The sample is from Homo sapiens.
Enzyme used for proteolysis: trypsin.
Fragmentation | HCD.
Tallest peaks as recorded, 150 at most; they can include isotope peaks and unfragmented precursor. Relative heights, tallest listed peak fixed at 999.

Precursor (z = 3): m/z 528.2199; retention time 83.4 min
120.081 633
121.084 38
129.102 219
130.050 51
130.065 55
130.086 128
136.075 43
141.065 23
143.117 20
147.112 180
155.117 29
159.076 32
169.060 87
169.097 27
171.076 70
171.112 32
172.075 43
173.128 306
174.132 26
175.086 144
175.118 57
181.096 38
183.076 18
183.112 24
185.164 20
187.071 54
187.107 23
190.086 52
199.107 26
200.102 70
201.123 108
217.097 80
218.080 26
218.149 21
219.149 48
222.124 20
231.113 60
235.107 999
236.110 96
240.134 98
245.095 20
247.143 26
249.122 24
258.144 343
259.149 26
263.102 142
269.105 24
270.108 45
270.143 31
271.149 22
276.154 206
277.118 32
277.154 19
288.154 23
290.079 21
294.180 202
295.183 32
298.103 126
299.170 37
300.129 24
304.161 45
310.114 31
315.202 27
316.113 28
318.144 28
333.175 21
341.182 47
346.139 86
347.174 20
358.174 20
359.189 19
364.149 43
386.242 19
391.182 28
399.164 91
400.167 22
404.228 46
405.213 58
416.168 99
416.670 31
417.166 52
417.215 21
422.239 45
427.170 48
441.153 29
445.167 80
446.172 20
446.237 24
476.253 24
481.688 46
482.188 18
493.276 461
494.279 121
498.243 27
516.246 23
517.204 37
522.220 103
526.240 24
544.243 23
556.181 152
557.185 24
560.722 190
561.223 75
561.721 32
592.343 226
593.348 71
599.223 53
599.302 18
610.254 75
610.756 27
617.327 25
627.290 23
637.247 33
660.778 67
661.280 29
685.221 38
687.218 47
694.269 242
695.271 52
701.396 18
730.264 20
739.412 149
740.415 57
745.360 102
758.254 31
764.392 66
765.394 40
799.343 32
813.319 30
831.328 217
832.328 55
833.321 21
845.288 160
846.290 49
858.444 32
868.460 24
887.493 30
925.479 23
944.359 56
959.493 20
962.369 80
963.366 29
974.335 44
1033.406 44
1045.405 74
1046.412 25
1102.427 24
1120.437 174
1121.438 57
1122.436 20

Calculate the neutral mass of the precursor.
The expression (m/z − 1.00728) × 3 evaluates to 1581.638 Da.

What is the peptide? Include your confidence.
1) DFTVSAMHGDMDQ[+0.9840]K - 99%

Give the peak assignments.
  120.081 Imm-F
  121.084 Imm-F isotope
  129.102 y1-18
  130.086 y1-17
  141.065 int SA-18
  147.112 y1
  159.076 int SA
  169.097 int VS-18
  173.128 int TV-28
  174.132 int TV-28 isotope
  183.112 int TV-18
  187.107 int VS
  201.123 int TV
  231.113 int FT-18
  235.107 a2
  236.110 a2 isotope
  249.122 int FT
  258.144 y2-18
  259.149 y2-18 isotope
  263.102 b2
  269.105 int MH
  270.143 int TVS-18
  276.154 y2
  277.154 y2 isotope
  288.154 int TVS
  310.114 int HGD
  346.139 b3-18
  359.189 int TVSA
  364.149 b3
  391.182 y3
  416.168 y7(2+)
  416.670 y7(2+) isotope
  441.153 int MHGD
  481.688 y8(2+)
  482.188 y8(2+) isotope
  517.204 y9(2+)
  522.220 y4
  560.722 y10(2+)
  561.223 y10(2+) isotope
  561.721 y10(2+) 2nd isotope
  610.254 y11(2+)
  610.756 y11(2+) isotope
  637.247 y5
  660.778 y12(2+)
  661.280 y12(2+) isotope
  694.269 y6
  695.271 y6 isotope
  813.319 y7-18
  831.328 y7
  832.328 y7 isotope
  944.359 y8-18
  962.369 y8
  963.366 y8 isotope
  1033.406 y9
  1102.427 y10-18
  1120.437 y10
  1121.438 y10 isotope
  1122.436 y10 2nd isotope

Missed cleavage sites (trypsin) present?
No missed sites.

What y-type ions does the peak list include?
y1, y2, y3, y4, y5, y6, y7, y8, y9, y10, y11 and y12.

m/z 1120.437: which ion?
The ion observed at m/z 1120.437 is y10. It represents the last 10 residues (SAMHGDMDQK), charge 1+.

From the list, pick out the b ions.
b2 and b3.